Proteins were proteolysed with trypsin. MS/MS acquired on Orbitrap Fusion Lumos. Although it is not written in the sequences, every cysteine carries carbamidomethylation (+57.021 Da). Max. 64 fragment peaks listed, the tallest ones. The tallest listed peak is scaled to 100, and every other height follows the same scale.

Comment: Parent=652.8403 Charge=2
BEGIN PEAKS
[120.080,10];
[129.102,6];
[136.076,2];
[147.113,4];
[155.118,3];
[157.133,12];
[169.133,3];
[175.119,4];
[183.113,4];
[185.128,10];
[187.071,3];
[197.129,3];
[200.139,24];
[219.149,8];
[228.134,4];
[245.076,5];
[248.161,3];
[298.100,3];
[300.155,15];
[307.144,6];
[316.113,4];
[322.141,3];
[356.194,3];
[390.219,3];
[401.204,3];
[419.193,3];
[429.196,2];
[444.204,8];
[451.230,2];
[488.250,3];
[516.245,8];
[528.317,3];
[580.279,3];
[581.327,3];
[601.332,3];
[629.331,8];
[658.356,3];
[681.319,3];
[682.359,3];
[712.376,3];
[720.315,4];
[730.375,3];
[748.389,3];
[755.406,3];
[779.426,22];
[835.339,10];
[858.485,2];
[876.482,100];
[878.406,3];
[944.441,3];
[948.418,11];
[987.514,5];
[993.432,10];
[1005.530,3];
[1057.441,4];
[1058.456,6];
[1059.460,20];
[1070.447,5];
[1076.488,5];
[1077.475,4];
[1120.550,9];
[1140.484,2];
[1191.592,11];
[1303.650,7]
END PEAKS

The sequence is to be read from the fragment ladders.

With a charge of 2+, the precursor at m/z 652.8403 amounts to 1303.666 Da as a neutral molecule.

y ions, from the C-terminus, starting at water plus a proton (19.018):
y1 147.113: +128.095 = K
y2 248.161: +101.048 = T
y(n) 581.327: +333.166 = a gap, perhaps F + W
y(n) 779.426: +198.099 = a gap, perhaps P + T
y(n) 876.482: +97.056 = P
y(n) 1005.530: +129.048 = E
y(n) 1120.550: +115.020 = D
y(n) 1191.592: +71.042 = A
From: last y ion; to: whole peptide (MH+); difference: 113.08 = L/I

Series: b; read from: N-terminus; start: a proton (1.007):
b2 185.128: +184.121 = a gap, perhaps A + L/I
b3 300.155: +115.027 = D
b4 429.196: +129.041 = E
b(n) 944.441: +515.245 = an unresolved gap
What is left from the last b ion to MH+ less water: 342.22 = an unresolved gap

Joining the ladders at b 944.441 and y 581.327: 220.09 = a gap, perhaps G + Y
Joining the ladders at b 944.441 and y 248.161: 113.08 = L/I

Together the steps give LADEP(198.099 Da)(220.09 Da)LTK, with each open stretch written as its mass. L is written for L/I.

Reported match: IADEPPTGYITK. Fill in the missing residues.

198.099 = PT (calculated 198.100)
220.09 = GY (calculated 220.085)
Total: 1303.666 Da calculated, 1303.666 Da from the precursor.

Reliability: 0.99
What each peak is: 129.102 [y1-H2O], 136.076 [Y immonium], 147.113 [y1], 157.133 [a2], 185.128 [b2], 187.071 [internal AD], 245.076 [internal DE], 248.161 [y2], 300.155 [b3], 316.113 [internal ADE], 322.141 [internal TGY], 390.219 [y7++], 401.204 [a4], 419.193 [internal PTGY], 429.196 [b4], 516.245 [internal PPTGY], 581.327 [y5], 629.331 [internal PPTGYI], 779.426 [y7], 858.485 [y8-H2O], 876.482 [y8], 944.441 [b9], 987.514 [y9-H2O], 1005.530 [y9], 1120.550 [y10], 1191.592 [y11]